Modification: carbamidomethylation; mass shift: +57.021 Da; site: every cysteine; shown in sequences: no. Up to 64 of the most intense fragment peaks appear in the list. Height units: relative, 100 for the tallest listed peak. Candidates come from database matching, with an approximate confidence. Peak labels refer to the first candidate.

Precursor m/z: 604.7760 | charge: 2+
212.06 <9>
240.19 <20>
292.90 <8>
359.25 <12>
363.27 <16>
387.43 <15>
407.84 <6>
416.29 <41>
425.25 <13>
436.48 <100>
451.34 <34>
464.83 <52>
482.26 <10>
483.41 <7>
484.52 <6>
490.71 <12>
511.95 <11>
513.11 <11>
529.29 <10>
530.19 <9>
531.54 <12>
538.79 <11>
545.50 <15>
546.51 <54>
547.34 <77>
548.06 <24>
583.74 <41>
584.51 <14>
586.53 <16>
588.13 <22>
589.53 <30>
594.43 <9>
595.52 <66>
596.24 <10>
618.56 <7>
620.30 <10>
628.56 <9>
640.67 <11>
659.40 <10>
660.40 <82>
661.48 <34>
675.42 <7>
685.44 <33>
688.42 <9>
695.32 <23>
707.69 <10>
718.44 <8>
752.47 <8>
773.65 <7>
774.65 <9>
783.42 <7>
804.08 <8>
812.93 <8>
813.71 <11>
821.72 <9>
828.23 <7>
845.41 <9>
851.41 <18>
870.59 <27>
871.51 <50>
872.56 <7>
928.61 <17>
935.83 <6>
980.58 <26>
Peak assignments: b3-H3PO4+ = 240.19; y3+ = 359.25; y4+ = 416.29; y8++ = 436.48; b5-H3PO4+ = 451.34; y9++ = 464.83; precursor-H2O++ = 595.52; y6+ = 660.40; y6+ isotope = 661.48; b7-H3PO4+ = 695.32; b8-H3PO4+ = 752.47; y7+ = 774.65; y8+ = 871.51; y8+ isotope = 872.56; y9+ = 928.61
Best candidate: S[Phospho]LGPNPFGPSR (99%)
Modifications: phosphorylation on S1
Elemental formula: C50H78N15O18P
Calculated monoisotopic mass: 1207.5387 Da
Precursor neutral mass: 1207.537 Da
Order not shown by the fragments: S1-L2, P6-F7, P9-R11

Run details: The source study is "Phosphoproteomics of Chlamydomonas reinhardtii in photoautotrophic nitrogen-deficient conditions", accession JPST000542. Experimental condition: organism: Chlamydomonas reinhardtii; material: cells; genotype: wild type; medium: photoautotrophic, nitrogen-deficient, air with 5% CO2. Protein digestion was performed with trypsin. These spectra were measured on LTQ Orbitrap. Expect fragment mass errors of up to 0.5 m/z.